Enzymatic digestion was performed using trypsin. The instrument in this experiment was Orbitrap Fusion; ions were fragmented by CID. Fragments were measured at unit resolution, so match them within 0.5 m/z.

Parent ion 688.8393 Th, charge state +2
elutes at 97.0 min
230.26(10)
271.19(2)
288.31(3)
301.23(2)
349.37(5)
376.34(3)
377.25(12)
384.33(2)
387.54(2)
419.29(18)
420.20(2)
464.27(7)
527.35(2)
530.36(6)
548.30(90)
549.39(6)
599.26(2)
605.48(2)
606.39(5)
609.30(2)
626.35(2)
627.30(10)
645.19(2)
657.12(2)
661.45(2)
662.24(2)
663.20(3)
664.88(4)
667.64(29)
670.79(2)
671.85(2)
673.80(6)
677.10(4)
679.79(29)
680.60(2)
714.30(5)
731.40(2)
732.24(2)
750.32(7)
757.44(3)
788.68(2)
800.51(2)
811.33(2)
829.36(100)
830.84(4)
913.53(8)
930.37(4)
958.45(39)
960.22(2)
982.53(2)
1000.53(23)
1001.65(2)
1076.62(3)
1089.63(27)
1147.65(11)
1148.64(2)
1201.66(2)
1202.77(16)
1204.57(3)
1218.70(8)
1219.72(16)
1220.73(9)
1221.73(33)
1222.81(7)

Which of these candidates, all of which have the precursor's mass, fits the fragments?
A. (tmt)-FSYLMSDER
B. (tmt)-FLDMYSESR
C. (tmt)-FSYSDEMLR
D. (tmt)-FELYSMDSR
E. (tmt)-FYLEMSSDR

Pick C, (tmt)-FSYSDEMLR.

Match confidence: very strong, 99%
Fragment assignments:
y2-NH3	271.19
y2	288.31
a1	349.37
b1	377.25
y3	419.29
y3 13C	420.20
b2	464.27
y4-H2O	530.36
y4	548.30
y4 13C	549.39
b3-H2O	609.30
b3	627.30
y5	663.20
precursor-H2O++	679.79
b4	714.30
y6	750.32
b5-H2O	811.33
b5	829.36
y7	913.53
a6	930.37
b6	958.45
y8	1000.53
y8 13C	1001.65
b7	1089.63
b8	1202.77